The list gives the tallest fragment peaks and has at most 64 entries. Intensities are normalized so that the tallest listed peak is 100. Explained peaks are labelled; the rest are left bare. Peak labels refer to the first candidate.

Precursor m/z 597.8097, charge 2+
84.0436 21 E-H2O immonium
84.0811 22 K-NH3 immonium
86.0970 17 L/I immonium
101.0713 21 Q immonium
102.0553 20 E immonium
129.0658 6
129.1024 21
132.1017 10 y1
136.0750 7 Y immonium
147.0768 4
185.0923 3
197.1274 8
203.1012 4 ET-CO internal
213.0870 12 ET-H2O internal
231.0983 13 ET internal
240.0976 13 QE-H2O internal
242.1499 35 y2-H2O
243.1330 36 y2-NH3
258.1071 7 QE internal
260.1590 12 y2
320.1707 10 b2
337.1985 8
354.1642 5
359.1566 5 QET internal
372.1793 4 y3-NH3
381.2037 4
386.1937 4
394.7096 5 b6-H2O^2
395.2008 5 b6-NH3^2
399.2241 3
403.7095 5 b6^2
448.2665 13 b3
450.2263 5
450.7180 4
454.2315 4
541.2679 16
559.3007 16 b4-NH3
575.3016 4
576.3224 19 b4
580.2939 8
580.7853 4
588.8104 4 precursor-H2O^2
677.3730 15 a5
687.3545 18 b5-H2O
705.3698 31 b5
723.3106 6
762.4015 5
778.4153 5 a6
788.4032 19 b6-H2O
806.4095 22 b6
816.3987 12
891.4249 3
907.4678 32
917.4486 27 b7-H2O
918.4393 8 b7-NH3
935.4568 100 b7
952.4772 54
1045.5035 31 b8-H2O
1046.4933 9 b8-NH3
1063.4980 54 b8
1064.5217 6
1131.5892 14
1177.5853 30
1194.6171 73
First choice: RYKQETEQL, 99%
Molecular formula: C51H83N15O18
Mass error: +0.7 ppm
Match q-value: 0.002
Source protein: Unconventional myosin-Va (MYO5A, Q9Y4I1)
Position in protein: 1015-1023
Protein's organism: Homo sapiens
Observed mass: 1193.605 Da
Order not fixed by the main ion series: R1-Y2

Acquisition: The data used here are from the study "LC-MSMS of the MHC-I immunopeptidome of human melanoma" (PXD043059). Derived from Homo sapiens. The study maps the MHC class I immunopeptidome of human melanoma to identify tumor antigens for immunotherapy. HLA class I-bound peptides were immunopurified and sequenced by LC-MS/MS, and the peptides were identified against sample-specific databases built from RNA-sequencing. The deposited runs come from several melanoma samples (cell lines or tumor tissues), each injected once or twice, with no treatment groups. Sample details: extract: MHC class I immunoprecipitated peptides. Note that the peptides were measured with no protease digestion. The instrument was orbitrap.